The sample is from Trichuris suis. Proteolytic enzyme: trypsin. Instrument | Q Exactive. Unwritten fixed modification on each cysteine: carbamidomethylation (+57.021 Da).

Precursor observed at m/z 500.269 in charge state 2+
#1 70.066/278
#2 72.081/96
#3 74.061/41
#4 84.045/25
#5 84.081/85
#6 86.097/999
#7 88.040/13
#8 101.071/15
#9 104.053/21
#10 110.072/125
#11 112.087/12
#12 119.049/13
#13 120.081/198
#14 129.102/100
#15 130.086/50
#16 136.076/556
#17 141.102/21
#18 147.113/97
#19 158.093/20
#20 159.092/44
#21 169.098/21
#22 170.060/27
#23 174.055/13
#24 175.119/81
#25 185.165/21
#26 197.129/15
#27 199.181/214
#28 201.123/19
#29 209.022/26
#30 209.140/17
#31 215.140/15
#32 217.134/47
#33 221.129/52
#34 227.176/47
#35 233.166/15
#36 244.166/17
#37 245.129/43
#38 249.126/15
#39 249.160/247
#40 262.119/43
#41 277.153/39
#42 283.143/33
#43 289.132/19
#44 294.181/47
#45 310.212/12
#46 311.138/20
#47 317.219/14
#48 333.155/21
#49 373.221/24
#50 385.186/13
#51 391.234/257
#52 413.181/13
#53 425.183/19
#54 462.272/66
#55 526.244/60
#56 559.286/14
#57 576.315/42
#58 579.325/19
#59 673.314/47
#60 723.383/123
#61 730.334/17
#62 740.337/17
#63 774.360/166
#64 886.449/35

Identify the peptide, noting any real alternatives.
LYFNAPFK, almost certain

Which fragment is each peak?
70.066: imm. P, 84.081: imm. K-NH3, 86.097: imm. L/I, 120.081: imm. F, 129.102: y1-H2O, 130.086: y1-NH3, 136.076: imm. Y, 141.102: int(AP-CO), 147.113: y1, 169.098: int(AP), 217.134: int(PF-CO), 245.129: int(PF), 249.160: a2, 262.119: int(FN), 277.153: b2, 283.143: int(YF-CO), 294.181: y2, 311.138: int(YF), 333.155: int(FNA), 373.221: y3-H2O, 391.234: y3, 425.183: int(YFN), 462.272: y4, 559.286: y5-NH3, 576.315: y5, 723.383: y6, 886.449: y7

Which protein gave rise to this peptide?
Major sperm protein (M514_19715, A0A085NEY0), residues 17 to 24.

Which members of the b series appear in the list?
b2.

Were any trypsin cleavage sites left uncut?
It has none.

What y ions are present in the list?
y1, y2, y3, y4, y5, y6 and y7.